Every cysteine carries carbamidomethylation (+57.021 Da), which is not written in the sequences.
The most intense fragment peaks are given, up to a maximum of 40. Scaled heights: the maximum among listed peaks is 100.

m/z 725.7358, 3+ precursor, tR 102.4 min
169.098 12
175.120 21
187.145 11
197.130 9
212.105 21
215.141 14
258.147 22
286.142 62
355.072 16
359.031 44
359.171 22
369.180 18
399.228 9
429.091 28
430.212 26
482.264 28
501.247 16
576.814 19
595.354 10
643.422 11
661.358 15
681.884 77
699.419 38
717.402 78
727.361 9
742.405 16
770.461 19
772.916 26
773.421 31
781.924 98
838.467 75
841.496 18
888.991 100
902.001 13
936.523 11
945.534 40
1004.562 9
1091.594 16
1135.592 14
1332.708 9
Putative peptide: DGILTIEAPLPALEAPNRER 0.90
Modifications: none
Theoretical neutral mass: 2174.1695 Da
Share of listed intensity explained: 71%
Bond coverage: 9 of 19
Neutral mass: 2174.186 Da
Marked peaks: 175.120 is y1, 576.814 is y10++, 681.884 is y12++, 717.402 is y13++, 781.924 is y14++, 838.467 is y15++, 888.991 is y16++, 945.534 is y17++, 286.142 is b3, 399.228 is b4, 742.405 is b7, 936.523 is b18++, 1135.592 is y10-NH3, 772.916 is y14-H2O++, 482.264 is b5-H2O, 595.354 is b6-H2O, 258.147 is a3, 169.098 is internal-AP, 187.145 is internal-LT-CO, 197.130 is internal-LT-H2O, 212.105 is internal-PN, 215.141 is internal-LT, 773.421 is y14-H2O++ 13C

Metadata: Species in the dataset: Ixodes scapularis and Oryctolagus cuniculus. The digesting enzyme was trypsin. Tandem mass spectra were obtained on Q Exactive HF.